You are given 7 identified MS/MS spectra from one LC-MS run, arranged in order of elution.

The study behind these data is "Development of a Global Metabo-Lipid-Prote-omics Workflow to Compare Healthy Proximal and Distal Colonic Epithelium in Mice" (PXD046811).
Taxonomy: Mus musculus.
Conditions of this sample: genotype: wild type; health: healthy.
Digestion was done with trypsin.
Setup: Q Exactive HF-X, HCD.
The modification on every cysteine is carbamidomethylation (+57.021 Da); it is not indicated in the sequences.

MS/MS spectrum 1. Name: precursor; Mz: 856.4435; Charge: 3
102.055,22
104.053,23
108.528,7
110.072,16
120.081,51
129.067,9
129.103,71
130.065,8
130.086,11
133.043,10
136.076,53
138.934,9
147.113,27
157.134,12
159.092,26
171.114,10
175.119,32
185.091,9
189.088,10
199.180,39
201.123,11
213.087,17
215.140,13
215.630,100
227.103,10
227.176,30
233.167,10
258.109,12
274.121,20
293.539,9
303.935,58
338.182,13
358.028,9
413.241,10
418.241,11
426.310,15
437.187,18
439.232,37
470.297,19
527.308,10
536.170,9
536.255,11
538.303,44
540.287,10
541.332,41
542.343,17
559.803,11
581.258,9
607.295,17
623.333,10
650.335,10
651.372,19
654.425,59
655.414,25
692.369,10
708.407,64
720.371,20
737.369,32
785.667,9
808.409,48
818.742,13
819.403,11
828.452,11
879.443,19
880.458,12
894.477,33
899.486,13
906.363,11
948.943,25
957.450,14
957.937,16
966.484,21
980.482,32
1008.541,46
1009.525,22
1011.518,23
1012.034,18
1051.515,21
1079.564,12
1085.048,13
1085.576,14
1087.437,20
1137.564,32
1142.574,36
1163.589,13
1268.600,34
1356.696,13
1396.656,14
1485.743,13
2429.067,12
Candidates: {"LDKIAIPDFGTGAMENWGLVTYR": "probable, 90%"}
Share of listed intensity explained: 38%
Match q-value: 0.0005
Explained peaks: 708.407 -> y6, 654.425 -> b6, 136.076 -> Y immonium, 120.081 -> F immonium, 1008.541 -> y8, 538.303 -> y4, 541.332 -> b5, 439.232 -> y3, 1268.600 -> y10, 894.477 -> y7, 1137.564 -> y9, 175.119 -> y1, 159.092 -> W immonium, 948.943 -> y17-NH3++, 104.053 -> M immonium, 102.055 -> E immonium, 470.297 -> b4, 651.372 -> y5, 426.310 -> internal KIAI, 1396.656 -> y12, 957.450 -> y17++, 818.742 -> y22+++, 338.182 -> y2, 201.123 -> a2

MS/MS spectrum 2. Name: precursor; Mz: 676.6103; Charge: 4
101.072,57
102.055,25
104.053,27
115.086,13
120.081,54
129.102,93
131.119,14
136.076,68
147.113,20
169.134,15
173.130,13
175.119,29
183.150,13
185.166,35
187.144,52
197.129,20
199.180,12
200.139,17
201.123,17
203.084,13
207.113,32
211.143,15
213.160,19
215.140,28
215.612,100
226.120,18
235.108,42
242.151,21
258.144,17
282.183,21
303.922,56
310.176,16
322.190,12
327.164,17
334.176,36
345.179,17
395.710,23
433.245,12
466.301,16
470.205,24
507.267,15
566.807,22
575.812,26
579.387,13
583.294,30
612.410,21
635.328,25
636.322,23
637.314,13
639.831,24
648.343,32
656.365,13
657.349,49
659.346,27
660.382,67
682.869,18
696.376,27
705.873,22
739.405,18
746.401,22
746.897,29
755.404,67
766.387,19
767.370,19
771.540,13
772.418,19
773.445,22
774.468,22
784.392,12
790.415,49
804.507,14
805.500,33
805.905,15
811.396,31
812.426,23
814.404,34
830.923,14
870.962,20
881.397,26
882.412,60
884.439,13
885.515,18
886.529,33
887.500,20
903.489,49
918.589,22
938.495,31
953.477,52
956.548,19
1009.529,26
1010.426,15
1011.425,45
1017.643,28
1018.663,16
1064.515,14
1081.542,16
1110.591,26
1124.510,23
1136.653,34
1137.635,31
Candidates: {"QKHDGTVGLLTYPVLQAADILCYK": "confident, 99%"}
Share of listed intensity explained: 31%
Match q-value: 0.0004
Explained peaks: 129.102 -> y1-H2O, 136.076 -> Y immonium, 755.404 -> b14++, 101.072 -> a1, 120.081 -> b2-H2O++, 953.477 -> y8, 657.349 -> b12++, 648.343 -> b12-H2O++, 938.495 -> b18-NH3++, 811.396 -> y6, 583.294 -> y4, 746.897 -> b14-NH3++, 696.376 -> y5, 575.812 -> b11++, 470.205 -> y3, 705.873 -> b13++, 566.807 -> b11-H2O++, 746.401 -> b14-H2O++, 147.113 -> y1, 766.387 -> b7, 258.144 -> internal GTV, 1081.542 -> y9, 310.176 -> y2, 1064.515 -> y9-NH3
Likely interfering peptide: IKADYAQLLEDMQNAFR, 3+, precursor 676.01. Ions: 175.119 -> y1, 322.190 -> y2, 507.267 -> y4, 635.328 -> y5, 790.415 -> b7, 881.397 -> y7, 903.489 -> b8

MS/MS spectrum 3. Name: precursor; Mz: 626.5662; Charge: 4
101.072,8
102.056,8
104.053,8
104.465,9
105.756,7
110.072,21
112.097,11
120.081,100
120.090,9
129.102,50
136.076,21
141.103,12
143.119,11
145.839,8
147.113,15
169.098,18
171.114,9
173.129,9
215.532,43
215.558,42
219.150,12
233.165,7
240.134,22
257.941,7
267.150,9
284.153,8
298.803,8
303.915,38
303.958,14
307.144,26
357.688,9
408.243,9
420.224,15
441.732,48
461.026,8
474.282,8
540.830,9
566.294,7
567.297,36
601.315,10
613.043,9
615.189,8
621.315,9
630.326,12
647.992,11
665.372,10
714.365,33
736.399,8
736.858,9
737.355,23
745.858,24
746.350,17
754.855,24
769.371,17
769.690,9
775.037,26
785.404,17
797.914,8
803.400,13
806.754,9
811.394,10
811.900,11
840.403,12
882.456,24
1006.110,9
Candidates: {"EKLTELMFEHYSIPAFFLCK": "probable, 90%"}
Share of listed intensity explained: 54%
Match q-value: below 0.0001
Explained peaks: 120.081 -> F immonium, 129.102 -> y1-H2O, 441.732 -> y7++, 567.297 -> y4, 714.365 -> y5, 307.144 -> y2, 882.456 -> y7, 754.855 -> b12++, 745.858 -> b12-H2O++, 240.134 -> b2-H2O, 136.076 -> Y immonium, 110.072 -> H immonium, 169.098 -> internal PA, 746.350 -> b12-NH3++, 785.404 -> y6, 420.224 -> y3, 147.113 -> y1, 141.103 -> internal PA-CO, 811.900 -> b13++ iso1, 811.394 -> b13++, 601.315 -> b5, 357.688 -> y5++, 104.053 -> M immonium, 284.153 -> y4++, 102.056 -> a1

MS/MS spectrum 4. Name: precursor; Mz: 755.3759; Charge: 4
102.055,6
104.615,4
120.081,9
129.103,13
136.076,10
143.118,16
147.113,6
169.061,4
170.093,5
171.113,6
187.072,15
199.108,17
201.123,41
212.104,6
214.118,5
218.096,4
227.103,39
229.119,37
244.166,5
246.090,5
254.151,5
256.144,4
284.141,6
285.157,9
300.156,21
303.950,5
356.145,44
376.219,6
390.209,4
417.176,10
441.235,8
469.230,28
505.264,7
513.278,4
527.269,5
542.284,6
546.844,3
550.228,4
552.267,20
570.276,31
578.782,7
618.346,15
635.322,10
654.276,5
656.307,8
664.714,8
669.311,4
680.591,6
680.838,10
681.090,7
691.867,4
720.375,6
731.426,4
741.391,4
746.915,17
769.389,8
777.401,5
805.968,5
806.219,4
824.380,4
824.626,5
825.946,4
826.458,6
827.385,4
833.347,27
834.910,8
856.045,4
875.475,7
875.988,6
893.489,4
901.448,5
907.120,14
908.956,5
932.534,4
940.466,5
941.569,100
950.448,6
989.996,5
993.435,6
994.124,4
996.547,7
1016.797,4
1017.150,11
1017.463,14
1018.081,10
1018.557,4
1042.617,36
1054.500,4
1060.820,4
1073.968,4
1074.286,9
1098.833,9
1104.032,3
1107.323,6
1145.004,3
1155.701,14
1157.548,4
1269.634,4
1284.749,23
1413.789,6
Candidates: {"EGIPWTKVEYFDNGIICNLIEHSQR": "confident, 99%"}
Share of listed intensity explained: 18%
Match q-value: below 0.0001
Explained peaks: 300.156 -> b3, 187.072 -> b2, 907.120 -> y22+++, 680.838 -> y22++++ iso1, 635.322 -> y10++, 136.076 -> Y immonium, 120.081 -> F immonium, 834.910 -> y14++, 769.389 -> y6, 656.307 -> y5, 681.090 -> y22++++ iso2, 578.782 -> y9++, 720.375 -> y12++, 680.591 -> y22++++, 102.055 -> a1, 527.269 -> y4, 777.401 -> y13++, 893.489 -> b8-H2O, 691.867 -> y11++, 1269.634 -> y10, 390.209 -> y3, 169.061 -> b2-H2O, 1054.500 -> y17++, 1104.032 -> y18++

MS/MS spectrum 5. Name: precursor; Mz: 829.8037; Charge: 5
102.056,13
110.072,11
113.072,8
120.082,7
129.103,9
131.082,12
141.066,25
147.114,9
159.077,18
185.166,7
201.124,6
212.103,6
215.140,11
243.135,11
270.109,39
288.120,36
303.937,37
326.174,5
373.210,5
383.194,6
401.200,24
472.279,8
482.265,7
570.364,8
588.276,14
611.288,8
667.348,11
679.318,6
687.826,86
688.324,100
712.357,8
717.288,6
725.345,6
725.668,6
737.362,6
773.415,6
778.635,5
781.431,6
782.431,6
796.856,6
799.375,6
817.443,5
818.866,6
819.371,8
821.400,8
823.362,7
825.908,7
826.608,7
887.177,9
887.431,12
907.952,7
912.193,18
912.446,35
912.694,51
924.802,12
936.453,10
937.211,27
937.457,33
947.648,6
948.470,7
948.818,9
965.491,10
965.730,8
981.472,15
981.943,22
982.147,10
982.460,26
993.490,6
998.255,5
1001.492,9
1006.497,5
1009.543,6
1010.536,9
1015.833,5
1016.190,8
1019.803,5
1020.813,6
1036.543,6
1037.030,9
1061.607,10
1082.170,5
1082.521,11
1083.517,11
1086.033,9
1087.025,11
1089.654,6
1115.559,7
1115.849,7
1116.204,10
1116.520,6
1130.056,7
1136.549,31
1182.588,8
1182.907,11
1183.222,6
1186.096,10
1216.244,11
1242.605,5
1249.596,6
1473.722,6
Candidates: {"GTELVTSLTSVLHDDKEFPNPEVFDPGHFLDENGNFK": "probable, 90%"}
Share of listed intensity explained: 38%
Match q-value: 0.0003
Explained peaks: 688.324 -> y12++ iso1, 687.826 -> y12++, 270.109 -> b3-H2O, 288.120 -> b3, 141.066 -> b2-H2O, 401.200 -> b4, 159.077 -> b2, 981.472 -> y17++, 102.056 -> E immonium, 131.082 -> a2, 1083.517 -> y9, 110.072 -> H immonium, 936.453 -> y8, 129.103 -> y1-H2O, 147.114 -> y1, 819.371 -> y14++ iso1, 120.082 -> F immonium, 482.265 -> b5-H2O, 823.362 -> y7, 818.866 -> y14++, 679.318 -> y12-NH3++, 383.194 -> b4-H2O, 1019.803 -> y26+++, 373.210 -> a4, 326.174 -> internal PEV

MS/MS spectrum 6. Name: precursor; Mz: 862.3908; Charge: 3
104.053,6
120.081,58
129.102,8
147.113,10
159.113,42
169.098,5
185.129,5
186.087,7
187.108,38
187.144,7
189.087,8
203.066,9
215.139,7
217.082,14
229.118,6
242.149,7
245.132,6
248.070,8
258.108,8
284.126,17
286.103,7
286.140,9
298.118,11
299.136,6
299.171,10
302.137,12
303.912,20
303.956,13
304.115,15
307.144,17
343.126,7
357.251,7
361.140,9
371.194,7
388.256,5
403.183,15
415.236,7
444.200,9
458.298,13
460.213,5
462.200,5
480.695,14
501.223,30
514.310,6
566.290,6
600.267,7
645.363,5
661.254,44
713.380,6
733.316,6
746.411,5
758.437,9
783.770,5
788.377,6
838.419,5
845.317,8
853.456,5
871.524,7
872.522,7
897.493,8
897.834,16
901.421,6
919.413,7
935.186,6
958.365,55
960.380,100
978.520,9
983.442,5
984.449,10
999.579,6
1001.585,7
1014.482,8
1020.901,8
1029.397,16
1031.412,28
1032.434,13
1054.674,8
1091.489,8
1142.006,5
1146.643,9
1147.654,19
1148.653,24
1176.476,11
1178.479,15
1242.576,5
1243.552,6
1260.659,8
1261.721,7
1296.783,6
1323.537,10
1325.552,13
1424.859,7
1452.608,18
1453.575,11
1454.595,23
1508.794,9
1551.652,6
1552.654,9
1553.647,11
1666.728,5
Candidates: {"VSDTGSAGLMLVEFFAPW(+15.99)CGHCK": "probable, 90%", "VSDTGSAGLMLVEFFAP(+15.99)WCGHCK": "unlikely, 10%"}
Share of listed intensity explained: 53%
Explained peaks for the first candidate: 960.380 -> y7, 120.081 -> F immonium, 661.254 -> y5, 159.113 -> a2, 187.108 -> b2, 501.223 -> y4, 1031.412 -> y8, 1454.595 -> y11, 284.126 -> b3-H2O, 307.144 -> y2, 403.183 -> b4, 1178.479 -> y9, 304.115 -> internal SDT, 217.082 -> internal DT, 480.695 -> y7++, 1325.552 -> y10, 302.137 -> b3, 1553.647 -> y12, 984.449 -> y16++, 147.113 -> y1, 444.200 -> y3, 203.066 -> internal SD, 129.102 -> y1-H2O, 1014.482 -> b11-H2O, 189.087 -> internal DT-CO, 242.149 -> internal AGL, 286.103 -> internal SDT-H2O, 600.267 -> b7-H2O, 415.236 -> internal GLML, 919.413 -> b10, 245.132 -> internal LM, 104.053 -> M immonium, 901.421 -> b10-H2O, 1243.552 -> y22++, 229.118 -> internal VE, 788.377 -> b9, 169.098 -> b2-H2O, 1666.728 -> y13
Likely interfering peptide: ITSCIFQLLQEAGIK, 2+, precursor 860.97. Ions: 215.139 -> b2, 388.256 -> y4, 462.200 -> b4, 758.437 -> y7, 871.524 -> y8, 999.579 -> y9, 1146.643 -> y10

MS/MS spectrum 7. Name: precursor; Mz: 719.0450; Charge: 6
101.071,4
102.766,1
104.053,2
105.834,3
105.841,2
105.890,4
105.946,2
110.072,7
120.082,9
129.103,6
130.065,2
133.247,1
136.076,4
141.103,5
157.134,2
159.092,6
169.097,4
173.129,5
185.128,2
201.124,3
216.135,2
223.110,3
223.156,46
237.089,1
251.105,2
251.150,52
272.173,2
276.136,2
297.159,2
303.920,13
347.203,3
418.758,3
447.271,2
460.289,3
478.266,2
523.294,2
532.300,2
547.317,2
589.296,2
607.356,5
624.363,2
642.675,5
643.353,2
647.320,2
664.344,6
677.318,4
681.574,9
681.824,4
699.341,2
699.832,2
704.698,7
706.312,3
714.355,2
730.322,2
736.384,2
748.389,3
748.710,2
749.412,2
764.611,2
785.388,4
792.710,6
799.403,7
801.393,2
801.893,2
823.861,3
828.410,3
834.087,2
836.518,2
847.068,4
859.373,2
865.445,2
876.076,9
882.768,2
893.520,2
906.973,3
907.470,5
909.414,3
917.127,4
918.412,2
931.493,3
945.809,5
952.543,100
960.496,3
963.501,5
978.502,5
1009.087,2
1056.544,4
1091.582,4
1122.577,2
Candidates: {"KYSVWIGGSILASLSTFQQMWISKPEYDEAGPSIVHRK": "probable, 90%"}
Share of listed intensity explained: 23%
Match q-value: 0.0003
Explained peaks: 120.082 -> F immonium, 799.403 -> y14++, 704.698 -> y18+++, 110.072 -> H immonium, 159.092 -> W immonium, 129.103 -> y1-H2O, 664.344 -> b5, 978.502 -> b9, 963.501 -> y17++, 642.675 -> y17+++, 907.470 -> y16++ iso1, 1056.544 -> y18++, 1091.582 -> b10, 101.071 -> Q immonium, 136.076 -> Y immonium, 748.389 -> y19+++, 906.973 -> y16++, 418.758 -> y7++, 960.496 -> b9-H2O, 836.518 -> y7, 447.271 -> y8++, 882.768 -> y22+++, 647.320 -> b5-NH3, 104.053 -> M immonium, 893.520 -> y8, 547.317 -> y10++, 478.266 -> b4